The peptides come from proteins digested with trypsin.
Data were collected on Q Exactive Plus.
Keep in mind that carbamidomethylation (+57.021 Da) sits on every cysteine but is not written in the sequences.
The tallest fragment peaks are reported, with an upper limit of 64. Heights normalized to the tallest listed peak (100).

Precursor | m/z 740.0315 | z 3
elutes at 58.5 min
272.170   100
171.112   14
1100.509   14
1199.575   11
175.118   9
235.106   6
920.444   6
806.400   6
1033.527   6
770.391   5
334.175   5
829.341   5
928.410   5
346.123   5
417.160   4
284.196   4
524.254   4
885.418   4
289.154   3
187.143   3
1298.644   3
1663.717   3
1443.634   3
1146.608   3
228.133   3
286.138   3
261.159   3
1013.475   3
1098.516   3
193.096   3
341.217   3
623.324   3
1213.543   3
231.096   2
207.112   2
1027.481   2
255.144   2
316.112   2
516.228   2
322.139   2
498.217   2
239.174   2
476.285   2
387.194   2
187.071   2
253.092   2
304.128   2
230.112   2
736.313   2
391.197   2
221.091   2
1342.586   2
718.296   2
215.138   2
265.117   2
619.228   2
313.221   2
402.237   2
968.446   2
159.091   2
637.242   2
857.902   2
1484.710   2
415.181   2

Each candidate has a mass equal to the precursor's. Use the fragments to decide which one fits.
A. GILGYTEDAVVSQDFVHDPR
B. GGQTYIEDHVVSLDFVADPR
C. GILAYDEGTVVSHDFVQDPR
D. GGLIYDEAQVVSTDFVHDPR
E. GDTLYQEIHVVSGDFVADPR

A - GILGYTEDAVVSQDFVHDPR. Matches (b and y ions) = 16 for A, 5 for B, 10 for C, 10 for D and 5 for E.

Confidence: very strong, 99%
Fragment ions: 171.112 [b2] | 175.118 [y1] | 187.071 [DA internal] | 193.096 [GY-CO internal] | 221.091 [GY internal] | 231.096 [TE internal] | 253.092 [HD internal] | 255.144 [y2-NH3] | 265.117 [YT internal] | 272.170 [y2] | 284.196 [b3] | 286.138 [DAV internal] | 304.128 [GYT-H2O internal] | 313.221 [a4] | 316.112 [EDA internal] | 322.139 [GYT internal] | 334.175 [LGY internal] | 341.217 [b4] | 346.123 [TED internal] | 387.194 [y3] | 415.181 [EDAV internal] | 417.160 [TEDA internal] | 524.254 [y4] | 623.324 [y5] | 770.391 [y6] | 857.902 [y15++] | 885.418 [y7] | 1013.475 [y8] | 1100.509 [y9] | 1199.575 [y10] | 1298.644 [y11] | 1484.710 [y13]